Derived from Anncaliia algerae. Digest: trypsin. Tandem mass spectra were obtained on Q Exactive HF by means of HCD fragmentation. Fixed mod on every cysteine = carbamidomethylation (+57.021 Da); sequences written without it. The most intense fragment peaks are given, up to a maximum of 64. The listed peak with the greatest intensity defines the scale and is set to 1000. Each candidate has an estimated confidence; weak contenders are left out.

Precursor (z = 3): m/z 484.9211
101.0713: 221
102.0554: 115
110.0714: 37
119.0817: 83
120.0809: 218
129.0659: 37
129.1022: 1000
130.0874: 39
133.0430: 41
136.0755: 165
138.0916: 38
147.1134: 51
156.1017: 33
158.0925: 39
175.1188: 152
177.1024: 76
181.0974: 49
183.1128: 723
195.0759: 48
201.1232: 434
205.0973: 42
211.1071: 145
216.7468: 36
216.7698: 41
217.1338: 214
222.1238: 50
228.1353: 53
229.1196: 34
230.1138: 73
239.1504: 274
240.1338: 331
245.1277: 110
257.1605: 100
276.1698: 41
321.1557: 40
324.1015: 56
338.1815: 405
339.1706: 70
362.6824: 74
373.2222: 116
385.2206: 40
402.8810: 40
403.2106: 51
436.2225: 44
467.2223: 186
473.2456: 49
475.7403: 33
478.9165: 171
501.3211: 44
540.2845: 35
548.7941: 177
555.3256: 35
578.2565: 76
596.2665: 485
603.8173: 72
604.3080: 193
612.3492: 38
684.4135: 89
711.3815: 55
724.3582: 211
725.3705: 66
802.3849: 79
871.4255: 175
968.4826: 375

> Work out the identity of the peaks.
175.1188 (y1 +R) | 338.1815 (y2 +Y) | 467.2223 (y3 +E) | 596.2665 (y4 +E) | 724.3582 (y5 +K) | 362.6824 (y5++) | 871.4255 (y6 +F) | 436.2225 (y6++) | 968.4826 (y7 +P) | 548.7941 (y8++ +K) | 229.1196 (b2 +EV) | 158.0925 (y1-NH3) | 321.1557 (y2-NH3) | 578.2565 (y4-H2O) | 475.7403 (y7-H2O++) | 540.2845 (y8-NH3++) | 603.8173 (y9-H2O++) | 604.3080 (y9-NH3++) | 211.1071 (b2-H2O) | 339.1706 (b3-H2O) | 711.3815 (b6-H2O) | 102.0554 (a1) | 201.1232 (a2) | 478.9165 (p-H2O+++) | 217.1338 (internal-PF-CO) | 228.1353 (internal-VQ) | 245.1277 (internal-PF) | 257.1605 (internal-QK) | 276.1698 (internal-FK) | 373.2222 (internal-KPF) | 501.3211 (internal-KPFK) | 101.0713 (Q immonium) | 120.0809 (F immonium) | 136.0755 (Y immonium)

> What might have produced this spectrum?
EVQKPFKEEYR
Probability correct: 99%

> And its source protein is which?
Glycoside hydrolase family 19 catalytic domain-containing protein (H312_03193, A0A059EWJ5), residues 261 to 271.